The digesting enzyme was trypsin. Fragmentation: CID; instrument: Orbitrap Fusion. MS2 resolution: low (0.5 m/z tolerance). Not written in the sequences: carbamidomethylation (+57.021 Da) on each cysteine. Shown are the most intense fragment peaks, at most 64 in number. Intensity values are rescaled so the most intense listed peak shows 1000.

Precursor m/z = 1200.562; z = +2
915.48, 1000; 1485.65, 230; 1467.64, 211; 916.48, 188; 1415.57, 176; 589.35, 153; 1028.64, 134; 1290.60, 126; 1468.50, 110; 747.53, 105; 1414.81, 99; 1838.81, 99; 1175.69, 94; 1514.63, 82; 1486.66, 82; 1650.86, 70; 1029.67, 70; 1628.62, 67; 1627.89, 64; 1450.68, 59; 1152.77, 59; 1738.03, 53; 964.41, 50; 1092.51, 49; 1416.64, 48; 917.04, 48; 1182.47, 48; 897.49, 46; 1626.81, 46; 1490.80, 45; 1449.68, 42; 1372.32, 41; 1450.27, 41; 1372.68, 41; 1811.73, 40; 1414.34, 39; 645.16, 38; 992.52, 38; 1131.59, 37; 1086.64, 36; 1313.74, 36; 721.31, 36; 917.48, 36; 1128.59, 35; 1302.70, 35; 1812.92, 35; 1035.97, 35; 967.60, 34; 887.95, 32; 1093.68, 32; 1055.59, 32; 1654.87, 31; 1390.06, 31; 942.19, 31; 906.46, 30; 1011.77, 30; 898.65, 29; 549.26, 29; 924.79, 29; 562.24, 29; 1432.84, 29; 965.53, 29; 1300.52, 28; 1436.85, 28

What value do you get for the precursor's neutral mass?
Neutral mass = 2 × (m/z − 1.00728) = 2399.109 Da.

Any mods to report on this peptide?
None to report.

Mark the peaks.
y5 at 589.35; y7 at 747.53; y9 at 915.48; y10 at 1028.64; y11 at 1175.69; y12 at 1290.60; y14 at 1490.80; y15 at 1650.86; y16 at 1738.03; y17 at 1838.81; b5 at 562.24; b13 at 1485.65; b17 at 1811.73; y9-H2O at 897.49; b10-H2O at 1092.51; b13-H2O at 1467.64; y9-H2O isotope at 898.65; y9 isotope at 916.48; y10 isotope at 1029.67; b10-H2O isotope at 1093.68; b13-H2O isotope at 1468.50; b13 isotope at 1486.66; b17 isotope at 1812.92

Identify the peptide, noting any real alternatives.
CQSSVTSCTVDFLPAGTPVAFR
Match confidence: 99%
Runners-up: none found